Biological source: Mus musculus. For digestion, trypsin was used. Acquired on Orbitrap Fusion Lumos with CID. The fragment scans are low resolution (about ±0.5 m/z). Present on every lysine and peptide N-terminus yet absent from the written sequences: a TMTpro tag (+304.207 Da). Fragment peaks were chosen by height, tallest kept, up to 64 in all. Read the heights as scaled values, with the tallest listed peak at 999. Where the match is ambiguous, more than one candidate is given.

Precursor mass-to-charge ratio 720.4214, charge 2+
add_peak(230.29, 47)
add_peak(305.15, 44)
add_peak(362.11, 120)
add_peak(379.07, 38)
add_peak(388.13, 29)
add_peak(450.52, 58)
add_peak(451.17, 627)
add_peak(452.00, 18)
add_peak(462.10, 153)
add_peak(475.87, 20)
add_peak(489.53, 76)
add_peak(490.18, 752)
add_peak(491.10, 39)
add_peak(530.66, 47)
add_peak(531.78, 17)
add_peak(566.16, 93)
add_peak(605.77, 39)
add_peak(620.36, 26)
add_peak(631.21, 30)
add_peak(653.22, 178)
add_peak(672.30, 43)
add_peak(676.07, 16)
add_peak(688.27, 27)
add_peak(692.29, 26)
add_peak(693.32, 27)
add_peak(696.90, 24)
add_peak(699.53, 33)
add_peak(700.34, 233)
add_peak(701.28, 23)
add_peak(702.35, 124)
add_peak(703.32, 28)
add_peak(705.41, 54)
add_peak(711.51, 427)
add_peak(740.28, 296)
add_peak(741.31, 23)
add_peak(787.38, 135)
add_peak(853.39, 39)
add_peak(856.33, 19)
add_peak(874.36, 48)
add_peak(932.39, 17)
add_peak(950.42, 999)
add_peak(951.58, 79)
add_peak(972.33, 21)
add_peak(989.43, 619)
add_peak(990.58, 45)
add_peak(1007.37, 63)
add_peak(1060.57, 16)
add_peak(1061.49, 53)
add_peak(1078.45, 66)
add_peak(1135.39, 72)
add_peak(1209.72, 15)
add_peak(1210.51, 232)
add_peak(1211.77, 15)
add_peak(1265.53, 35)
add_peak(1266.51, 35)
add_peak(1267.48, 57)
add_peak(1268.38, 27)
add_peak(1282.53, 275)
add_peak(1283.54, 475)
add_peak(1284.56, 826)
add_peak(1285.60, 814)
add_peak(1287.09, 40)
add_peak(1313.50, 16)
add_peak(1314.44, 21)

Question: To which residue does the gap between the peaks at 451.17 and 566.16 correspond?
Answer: That is a gap of 114.99, so it matches aspartate (D) (residue mass 115.03).

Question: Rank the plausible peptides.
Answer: {"GQPLSSDK": "near certain"}

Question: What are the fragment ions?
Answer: 362.11 [b1]; 451.17 [y1]; 452.00 [y1 M+1]; 462.10 [a2]; 490.18 [b2]; 491.10 [b2 M+1]; 566.16 [y2]; 653.22 [y3]; 672.30 [a4]; 700.34 [b4]; 701.28 [b4 M+1]; 711.51 [parent-H2O^2]; 740.28 [y4]; 741.31 [y4 M+1]; 787.38 [b5]; 853.39 [y5]; 856.33 [b6-H2O]; 874.36 [b6]; 932.39 [y6-H2O]; 950.42 [y6]; 951.58 [y6 M+1]; 972.33 [b7-NH3]; 989.43 [b7]; 990.58 [b7 M+1]; 1060.57 [y7-H2O]; 1061.49 [y7-NH3]; 1078.45 [y7]